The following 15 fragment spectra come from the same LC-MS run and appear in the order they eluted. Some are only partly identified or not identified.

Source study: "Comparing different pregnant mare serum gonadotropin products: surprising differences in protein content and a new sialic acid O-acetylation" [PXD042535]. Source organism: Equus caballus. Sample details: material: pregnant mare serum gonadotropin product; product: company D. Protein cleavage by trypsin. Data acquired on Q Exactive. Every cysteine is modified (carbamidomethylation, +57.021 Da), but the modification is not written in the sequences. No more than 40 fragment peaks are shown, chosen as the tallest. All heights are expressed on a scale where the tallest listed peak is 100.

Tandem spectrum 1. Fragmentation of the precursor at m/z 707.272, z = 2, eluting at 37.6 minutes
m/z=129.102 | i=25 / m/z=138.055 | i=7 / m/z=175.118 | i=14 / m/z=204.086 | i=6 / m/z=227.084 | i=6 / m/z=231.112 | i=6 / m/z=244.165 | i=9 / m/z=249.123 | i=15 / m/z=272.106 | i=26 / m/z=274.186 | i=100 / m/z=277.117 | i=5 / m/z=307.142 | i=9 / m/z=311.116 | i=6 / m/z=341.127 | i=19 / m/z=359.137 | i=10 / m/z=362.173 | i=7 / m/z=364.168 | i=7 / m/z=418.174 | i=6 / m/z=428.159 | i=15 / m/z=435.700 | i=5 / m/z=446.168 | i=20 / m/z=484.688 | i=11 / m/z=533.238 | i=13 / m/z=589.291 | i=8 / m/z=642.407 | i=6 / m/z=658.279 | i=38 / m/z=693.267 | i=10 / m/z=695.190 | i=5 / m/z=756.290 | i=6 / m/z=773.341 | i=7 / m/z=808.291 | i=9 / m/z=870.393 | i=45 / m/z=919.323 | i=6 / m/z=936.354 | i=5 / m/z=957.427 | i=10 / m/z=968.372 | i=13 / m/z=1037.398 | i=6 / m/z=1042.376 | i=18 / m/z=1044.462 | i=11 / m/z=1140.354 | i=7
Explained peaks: none made
Peptide: no reliable match

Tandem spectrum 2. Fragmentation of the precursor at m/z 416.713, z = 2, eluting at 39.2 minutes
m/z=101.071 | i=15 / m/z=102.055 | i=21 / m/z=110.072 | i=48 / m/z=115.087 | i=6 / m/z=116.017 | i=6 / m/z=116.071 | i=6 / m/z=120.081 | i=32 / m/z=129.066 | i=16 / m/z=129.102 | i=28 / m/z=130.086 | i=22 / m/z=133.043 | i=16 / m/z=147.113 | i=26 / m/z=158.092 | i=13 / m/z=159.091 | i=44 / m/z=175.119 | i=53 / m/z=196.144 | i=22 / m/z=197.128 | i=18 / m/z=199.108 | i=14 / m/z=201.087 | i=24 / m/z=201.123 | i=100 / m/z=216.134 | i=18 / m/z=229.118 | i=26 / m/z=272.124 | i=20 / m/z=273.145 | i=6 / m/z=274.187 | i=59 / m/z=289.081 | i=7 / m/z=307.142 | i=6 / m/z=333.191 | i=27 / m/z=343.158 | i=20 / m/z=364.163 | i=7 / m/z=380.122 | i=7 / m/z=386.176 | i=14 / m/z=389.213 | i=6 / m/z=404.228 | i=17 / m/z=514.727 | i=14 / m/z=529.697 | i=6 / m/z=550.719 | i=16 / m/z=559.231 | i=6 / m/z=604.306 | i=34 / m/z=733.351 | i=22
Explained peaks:
147.11 → y1 +K
333.19 → y2 +W
404.23 → y3 +A
604.31 → y5 +AE
733.35 → y6 +E
229.12 → b2 +VE
129.10 → y1-H2O
130.09 → y1-NH3
201.12 → a2
272.12 → int(AEA)
102.06 → immonium E
159.09 → immonium W
Peptide: VEAEAWK
Confidence: leaning
Competing matches: none in contention

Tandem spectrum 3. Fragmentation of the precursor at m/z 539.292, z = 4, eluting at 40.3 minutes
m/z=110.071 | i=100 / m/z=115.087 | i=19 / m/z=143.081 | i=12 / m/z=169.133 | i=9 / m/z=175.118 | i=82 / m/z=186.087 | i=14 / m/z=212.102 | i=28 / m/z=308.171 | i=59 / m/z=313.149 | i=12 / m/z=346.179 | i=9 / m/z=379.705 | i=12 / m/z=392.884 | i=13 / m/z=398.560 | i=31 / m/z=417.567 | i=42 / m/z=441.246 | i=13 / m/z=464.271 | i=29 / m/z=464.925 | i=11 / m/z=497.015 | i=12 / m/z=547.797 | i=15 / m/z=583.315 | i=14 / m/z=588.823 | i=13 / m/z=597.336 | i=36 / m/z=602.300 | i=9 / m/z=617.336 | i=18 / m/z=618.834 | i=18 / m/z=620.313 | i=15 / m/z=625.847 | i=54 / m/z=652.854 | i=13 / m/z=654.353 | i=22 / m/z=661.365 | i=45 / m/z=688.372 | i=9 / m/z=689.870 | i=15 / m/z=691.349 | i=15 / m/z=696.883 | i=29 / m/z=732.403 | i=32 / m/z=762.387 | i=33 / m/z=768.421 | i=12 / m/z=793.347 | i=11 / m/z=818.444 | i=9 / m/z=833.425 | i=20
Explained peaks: none made
Peptide: unknown

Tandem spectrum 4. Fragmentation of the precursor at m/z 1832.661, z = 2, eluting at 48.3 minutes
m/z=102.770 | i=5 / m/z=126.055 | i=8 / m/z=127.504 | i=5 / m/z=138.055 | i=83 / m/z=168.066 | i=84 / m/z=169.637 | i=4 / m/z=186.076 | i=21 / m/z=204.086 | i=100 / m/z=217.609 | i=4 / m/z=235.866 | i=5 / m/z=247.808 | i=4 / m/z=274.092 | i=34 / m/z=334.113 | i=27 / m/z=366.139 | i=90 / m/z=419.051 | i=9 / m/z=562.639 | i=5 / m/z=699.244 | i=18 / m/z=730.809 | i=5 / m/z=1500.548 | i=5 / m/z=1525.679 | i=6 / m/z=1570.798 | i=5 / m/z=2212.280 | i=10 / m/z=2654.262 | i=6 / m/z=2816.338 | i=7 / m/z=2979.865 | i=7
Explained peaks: none made
Peptide: unknown

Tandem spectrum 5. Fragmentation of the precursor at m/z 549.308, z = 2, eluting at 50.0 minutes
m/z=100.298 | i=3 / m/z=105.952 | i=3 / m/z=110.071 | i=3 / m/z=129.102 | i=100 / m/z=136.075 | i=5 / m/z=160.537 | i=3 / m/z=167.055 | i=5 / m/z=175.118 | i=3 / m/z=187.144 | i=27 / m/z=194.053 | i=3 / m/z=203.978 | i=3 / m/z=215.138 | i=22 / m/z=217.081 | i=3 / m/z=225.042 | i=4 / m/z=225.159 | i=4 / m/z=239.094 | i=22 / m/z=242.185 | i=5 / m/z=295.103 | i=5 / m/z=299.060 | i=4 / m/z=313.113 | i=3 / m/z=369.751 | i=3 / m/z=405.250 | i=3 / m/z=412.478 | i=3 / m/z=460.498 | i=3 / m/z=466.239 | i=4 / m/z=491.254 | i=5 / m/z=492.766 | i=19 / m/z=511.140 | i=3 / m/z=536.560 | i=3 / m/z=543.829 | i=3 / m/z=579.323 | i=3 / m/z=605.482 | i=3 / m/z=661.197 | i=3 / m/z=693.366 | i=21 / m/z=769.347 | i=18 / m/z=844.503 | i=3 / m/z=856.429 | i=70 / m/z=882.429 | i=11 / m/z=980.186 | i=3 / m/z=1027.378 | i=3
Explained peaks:
175.12 → y1 +R
466.24 → y3 +QY
579.32 → y4 +I
693.37 → y5 +N
856.43 → y6 +Y
492.77 → y7(2+) +K
242.19 → b2 +LK
405.25 → b3 +Y
225.16 → b2-NH3
136.08 → immonium Y
Peptide: LKYNIQYR
Confidence: fairly confident
Competing matches: none in contention
Modified residues: none
Molecular formula: C51H80N14O13
Residues whose order the peaks leave open: Q6-Y7

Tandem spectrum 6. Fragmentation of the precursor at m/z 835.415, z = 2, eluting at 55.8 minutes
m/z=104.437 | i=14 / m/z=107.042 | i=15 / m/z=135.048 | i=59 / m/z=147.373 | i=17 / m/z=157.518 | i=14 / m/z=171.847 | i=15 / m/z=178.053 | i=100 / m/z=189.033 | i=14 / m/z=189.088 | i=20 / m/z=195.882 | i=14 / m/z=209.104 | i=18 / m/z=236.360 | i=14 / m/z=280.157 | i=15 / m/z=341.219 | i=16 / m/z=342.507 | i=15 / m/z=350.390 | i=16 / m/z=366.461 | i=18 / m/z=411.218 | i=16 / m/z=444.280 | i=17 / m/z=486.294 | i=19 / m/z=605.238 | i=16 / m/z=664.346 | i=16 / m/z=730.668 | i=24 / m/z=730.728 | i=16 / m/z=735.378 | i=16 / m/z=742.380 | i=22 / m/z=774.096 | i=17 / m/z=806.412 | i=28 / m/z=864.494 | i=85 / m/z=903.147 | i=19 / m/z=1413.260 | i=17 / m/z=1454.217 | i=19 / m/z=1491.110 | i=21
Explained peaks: none made
Peptide: no peptide assigned

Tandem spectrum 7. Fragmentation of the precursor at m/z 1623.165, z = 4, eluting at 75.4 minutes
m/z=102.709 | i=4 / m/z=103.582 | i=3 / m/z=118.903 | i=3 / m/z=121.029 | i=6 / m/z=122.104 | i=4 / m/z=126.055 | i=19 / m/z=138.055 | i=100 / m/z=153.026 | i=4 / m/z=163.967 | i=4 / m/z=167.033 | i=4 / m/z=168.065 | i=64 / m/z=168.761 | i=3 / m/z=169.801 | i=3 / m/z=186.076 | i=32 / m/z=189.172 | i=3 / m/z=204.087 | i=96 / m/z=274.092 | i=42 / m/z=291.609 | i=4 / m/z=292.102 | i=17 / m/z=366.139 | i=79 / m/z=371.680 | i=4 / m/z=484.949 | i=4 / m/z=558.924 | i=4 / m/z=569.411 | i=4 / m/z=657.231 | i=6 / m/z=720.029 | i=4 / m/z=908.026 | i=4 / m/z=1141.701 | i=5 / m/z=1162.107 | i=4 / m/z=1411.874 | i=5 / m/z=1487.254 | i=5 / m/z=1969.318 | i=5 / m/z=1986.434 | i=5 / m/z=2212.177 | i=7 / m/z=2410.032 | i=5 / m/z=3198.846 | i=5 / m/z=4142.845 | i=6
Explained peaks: none made
Peptide: no peptide assigned

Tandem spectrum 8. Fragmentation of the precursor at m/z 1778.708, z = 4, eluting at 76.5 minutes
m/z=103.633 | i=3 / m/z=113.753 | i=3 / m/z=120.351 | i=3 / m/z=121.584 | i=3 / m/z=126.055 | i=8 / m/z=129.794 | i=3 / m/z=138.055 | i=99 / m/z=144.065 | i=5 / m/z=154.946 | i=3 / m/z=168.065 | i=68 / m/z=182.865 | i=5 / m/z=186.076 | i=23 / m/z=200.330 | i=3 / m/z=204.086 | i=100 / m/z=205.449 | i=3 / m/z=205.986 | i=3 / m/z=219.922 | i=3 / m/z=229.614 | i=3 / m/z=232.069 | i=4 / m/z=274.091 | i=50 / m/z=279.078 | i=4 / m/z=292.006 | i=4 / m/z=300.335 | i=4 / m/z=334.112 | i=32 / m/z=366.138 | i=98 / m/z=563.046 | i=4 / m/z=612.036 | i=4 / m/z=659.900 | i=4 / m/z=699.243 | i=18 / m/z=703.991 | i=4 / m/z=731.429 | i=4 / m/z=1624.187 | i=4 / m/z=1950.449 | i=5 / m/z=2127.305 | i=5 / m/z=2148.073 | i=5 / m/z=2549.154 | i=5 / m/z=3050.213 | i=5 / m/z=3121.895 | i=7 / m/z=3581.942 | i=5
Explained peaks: none made
Peptide: unknown

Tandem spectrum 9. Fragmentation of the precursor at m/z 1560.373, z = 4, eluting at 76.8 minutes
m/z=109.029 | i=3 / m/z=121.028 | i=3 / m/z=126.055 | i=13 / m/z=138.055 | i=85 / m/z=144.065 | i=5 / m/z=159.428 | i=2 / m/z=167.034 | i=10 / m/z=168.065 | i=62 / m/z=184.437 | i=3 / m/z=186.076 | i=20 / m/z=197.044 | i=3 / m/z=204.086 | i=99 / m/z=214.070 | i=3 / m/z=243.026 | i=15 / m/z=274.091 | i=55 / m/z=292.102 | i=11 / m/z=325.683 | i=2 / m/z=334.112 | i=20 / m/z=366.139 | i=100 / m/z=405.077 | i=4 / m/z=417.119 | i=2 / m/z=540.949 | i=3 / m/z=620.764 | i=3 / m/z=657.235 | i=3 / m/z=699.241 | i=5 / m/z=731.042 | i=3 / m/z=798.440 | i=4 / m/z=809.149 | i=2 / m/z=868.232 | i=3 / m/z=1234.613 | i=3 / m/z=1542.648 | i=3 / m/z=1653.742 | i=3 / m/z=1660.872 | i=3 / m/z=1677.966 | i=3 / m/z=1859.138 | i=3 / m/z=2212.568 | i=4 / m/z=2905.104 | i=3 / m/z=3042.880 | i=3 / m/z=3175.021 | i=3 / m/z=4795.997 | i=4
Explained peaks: none made
Peptide: no peptide assigned

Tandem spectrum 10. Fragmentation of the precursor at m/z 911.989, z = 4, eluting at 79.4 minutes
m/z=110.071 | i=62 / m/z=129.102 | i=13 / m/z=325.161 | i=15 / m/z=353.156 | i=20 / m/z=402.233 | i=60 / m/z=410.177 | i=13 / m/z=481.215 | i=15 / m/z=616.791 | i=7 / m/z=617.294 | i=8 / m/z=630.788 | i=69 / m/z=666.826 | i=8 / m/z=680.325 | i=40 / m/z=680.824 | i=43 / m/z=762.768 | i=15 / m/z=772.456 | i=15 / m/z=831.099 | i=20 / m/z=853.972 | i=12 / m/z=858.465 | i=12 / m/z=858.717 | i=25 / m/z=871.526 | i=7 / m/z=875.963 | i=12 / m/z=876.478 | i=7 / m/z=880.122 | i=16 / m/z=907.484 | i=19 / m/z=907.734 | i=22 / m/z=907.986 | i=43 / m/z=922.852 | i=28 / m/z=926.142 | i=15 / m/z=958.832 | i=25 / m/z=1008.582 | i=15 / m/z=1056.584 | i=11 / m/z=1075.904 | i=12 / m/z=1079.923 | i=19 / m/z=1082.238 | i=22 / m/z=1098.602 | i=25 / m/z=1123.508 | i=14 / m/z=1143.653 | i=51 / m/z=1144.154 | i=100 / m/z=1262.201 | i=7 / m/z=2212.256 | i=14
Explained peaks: none made
Peptide: no peptide assigned

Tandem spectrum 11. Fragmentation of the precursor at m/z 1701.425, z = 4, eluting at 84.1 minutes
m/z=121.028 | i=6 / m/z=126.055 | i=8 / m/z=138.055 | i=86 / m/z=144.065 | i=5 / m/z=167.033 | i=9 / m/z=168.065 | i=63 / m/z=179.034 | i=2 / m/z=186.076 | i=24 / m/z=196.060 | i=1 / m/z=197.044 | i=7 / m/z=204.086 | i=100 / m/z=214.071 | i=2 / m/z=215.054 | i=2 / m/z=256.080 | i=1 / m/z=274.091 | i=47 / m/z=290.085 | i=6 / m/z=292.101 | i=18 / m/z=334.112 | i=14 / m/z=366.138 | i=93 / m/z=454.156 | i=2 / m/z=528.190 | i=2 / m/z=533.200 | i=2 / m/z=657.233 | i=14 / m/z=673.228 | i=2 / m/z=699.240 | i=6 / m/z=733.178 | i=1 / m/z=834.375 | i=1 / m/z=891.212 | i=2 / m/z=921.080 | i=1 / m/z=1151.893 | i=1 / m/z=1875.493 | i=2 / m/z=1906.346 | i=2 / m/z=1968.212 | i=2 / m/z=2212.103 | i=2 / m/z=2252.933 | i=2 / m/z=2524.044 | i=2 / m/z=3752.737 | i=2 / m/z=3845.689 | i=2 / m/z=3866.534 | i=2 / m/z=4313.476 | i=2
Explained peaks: none made
Peptide: no reliable match

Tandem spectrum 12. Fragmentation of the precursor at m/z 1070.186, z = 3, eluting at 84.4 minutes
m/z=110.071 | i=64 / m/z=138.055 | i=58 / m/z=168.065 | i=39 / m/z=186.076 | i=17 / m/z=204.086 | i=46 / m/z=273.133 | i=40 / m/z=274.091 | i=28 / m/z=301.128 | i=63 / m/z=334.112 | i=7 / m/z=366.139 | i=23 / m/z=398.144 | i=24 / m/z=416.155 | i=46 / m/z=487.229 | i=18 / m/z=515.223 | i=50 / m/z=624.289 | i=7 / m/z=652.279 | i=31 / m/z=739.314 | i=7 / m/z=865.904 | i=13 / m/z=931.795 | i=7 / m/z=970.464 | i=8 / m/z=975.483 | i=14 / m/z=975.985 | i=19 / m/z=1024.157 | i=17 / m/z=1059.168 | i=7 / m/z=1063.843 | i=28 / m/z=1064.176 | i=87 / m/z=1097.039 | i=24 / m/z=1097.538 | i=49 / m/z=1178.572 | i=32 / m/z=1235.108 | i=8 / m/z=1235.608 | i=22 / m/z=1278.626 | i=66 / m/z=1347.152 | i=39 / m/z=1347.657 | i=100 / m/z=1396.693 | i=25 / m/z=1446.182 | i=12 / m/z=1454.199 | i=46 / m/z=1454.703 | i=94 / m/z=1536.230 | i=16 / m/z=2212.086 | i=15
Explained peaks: none made
Peptide: unknown

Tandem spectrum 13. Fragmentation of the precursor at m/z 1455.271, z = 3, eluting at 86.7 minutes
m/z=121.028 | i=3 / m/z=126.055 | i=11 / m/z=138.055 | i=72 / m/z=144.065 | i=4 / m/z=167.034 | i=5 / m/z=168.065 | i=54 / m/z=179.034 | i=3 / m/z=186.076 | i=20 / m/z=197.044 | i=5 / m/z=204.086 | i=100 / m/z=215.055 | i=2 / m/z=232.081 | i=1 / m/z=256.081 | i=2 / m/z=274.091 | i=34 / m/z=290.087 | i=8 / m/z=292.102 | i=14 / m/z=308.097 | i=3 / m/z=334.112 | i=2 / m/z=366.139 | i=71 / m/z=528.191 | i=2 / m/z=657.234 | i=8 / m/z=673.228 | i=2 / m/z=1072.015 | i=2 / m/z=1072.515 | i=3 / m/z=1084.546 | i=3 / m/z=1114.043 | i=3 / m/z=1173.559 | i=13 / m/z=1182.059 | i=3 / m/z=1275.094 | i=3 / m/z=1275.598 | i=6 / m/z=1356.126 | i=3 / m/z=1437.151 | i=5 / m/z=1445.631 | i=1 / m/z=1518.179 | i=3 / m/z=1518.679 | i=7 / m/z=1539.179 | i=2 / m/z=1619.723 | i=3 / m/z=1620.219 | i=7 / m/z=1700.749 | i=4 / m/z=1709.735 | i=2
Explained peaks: none made
Peptide: no peptide assigned

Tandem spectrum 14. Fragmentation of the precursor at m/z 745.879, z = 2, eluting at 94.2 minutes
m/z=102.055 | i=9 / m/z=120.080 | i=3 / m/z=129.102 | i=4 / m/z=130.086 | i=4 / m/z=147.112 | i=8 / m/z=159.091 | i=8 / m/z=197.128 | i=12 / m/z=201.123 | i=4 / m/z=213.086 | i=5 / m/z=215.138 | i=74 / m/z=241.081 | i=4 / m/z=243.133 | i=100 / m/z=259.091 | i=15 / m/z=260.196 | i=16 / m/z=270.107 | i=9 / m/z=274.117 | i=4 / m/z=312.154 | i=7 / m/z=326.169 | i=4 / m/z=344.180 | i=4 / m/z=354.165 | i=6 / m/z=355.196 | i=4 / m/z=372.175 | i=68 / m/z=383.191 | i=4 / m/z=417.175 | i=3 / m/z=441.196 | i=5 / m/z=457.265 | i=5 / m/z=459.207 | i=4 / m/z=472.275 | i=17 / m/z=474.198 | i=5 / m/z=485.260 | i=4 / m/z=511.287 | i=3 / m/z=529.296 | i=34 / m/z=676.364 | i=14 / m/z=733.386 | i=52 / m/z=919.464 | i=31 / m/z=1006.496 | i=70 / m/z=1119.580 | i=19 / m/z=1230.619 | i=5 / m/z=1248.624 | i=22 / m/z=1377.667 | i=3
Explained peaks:
147.11 → y1 +K
1006.50 → y8
1119.58 → y9 +L
1248.62 → y10 +E
243.13 → b2 +EL
372.18 → b3 +E
485.26 → b4 +L
1230.62 → b10
129.10 → y1-H2O
130.09 → y1-NH3
354.17 → b3-H2O
355.20 → b6-H2O(2+)
102.06 → a1
215.14 → a2
344.18 → a3
457.27 → a4
274.12 → int(WS)
159.09 → immonium W
Peptide: ELELKNTWSENK
Confidence: leaning
Competing matches: none in contention

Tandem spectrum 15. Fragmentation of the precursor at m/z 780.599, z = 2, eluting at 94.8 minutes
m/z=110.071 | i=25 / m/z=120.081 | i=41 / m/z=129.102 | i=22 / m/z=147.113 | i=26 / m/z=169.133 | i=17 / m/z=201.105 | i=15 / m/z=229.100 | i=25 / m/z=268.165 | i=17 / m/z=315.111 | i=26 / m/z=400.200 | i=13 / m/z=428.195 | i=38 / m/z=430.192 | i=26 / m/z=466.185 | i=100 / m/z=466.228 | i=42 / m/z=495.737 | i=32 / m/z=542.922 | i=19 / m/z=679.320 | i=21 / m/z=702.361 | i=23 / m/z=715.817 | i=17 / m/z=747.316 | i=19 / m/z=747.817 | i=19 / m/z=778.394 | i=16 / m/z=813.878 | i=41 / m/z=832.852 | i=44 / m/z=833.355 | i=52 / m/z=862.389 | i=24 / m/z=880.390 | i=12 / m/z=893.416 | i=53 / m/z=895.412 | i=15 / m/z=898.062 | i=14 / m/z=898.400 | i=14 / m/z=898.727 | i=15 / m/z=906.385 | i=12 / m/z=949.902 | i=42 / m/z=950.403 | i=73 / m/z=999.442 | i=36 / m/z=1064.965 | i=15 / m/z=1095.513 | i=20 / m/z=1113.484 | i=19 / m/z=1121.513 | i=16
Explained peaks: none made
Peptide: unidentified